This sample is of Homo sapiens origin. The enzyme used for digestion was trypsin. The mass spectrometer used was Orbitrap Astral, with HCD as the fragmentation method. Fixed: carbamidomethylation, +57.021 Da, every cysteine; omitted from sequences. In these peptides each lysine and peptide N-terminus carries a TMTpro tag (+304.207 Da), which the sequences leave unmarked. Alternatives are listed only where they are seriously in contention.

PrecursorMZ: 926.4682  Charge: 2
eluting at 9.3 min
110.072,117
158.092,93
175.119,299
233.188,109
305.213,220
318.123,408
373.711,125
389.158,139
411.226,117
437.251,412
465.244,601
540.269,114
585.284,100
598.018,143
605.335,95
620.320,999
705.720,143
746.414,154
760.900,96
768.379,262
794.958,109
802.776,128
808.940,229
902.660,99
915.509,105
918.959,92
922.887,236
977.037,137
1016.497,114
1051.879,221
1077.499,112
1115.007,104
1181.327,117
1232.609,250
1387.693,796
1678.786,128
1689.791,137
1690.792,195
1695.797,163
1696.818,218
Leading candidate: CPALEELDLTACR
Estimated probability: 90%
Formula: C71[13C]7H131N19[15N]2O26S2
Calculated monoisotopic mass: 1850.9191 Da
Backbone bonds with an ion: 4 of 12
Protein's organism: Homo sapiens
Residues the ladder does not order: P2-L4, E5-D8, L9-C12
Peaks accounted for:
m/z 158.092: y1-NH3
m/z 175.119: y1
m/z 305.213: cleaved tag
m/z 318.123: y2-NH3
m/z 389.158: y3-NH3
m/z 411.226: internal-PALE
m/z 437.251: a1
m/z 465.244: b1
m/z 605.335: a3
m/z 620.320: y5
m/z 746.414: b4
m/z 1232.609: b8
m/z 1387.693: y12